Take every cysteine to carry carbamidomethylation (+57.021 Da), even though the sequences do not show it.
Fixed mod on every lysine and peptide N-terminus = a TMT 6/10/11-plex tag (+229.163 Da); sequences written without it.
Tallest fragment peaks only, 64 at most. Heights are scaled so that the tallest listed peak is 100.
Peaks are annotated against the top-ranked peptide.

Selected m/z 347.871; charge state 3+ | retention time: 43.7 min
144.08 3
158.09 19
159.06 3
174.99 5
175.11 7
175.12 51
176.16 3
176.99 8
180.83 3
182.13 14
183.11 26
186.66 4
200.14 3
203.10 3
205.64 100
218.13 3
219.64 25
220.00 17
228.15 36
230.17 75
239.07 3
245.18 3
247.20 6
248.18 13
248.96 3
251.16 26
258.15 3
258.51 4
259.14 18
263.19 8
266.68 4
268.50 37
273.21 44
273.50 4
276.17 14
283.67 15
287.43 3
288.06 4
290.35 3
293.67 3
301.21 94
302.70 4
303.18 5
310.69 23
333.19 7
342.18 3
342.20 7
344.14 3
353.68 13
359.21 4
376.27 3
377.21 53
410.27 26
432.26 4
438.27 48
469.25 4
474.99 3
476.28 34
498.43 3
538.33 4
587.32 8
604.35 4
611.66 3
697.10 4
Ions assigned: 175.12 (y1 +R), 276.17 (y2 +T), 377.21 (y3 +T), 476.28 (y4 +V), 604.35 (y5 +Q), 301.21 (b1 +A), 438.27 (b2 +H), 219.64 (b2²⁺), 283.67 (b3²⁺ +Q), 158.09 (y1-NH3), 258.15 (y2-H2O), 259.14 (y2-NH3), 359.21 (y3-H2O), 587.32 (y5-NH3), 293.67 (y5-H2O²⁺), 273.21 (a1), 410.27 (a2), 538.33 (a3), 342.20 (precursor-NH3³⁺), 175.11 (internal TT-CO), 203.10 (internal TT), 230.17 (intact tag)
Sequences that fit:
  AHQVTTR, probability 99%
PTMs: only the fixed ones | Theoretical neutral mass: 1040.5930 Da | Matched intensity: 57% | Bond coverage: 6 of 6 | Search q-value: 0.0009 | Protein match: Dynamin-like GTPase OPA1, mitochondrial (OPA1, O60313) | Location: 536-542 | Species: Homo sapiens | Neutral mass: 1040.591 Da | Stretches of unproven order: none

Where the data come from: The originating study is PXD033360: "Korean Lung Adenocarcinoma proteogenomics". Sample organism: Homo sapiens. Conditions of this sample: material: lung tissue; clinical group: never-smoker lung adenocarcinoma without EGFR or ALK alteration; extract: tryptic peptides, high-pH reversed-phase fraction, global proteome; fraction: 6. The protease used was trypsin. Fragmentation: HCD; instrument: Q Exactive.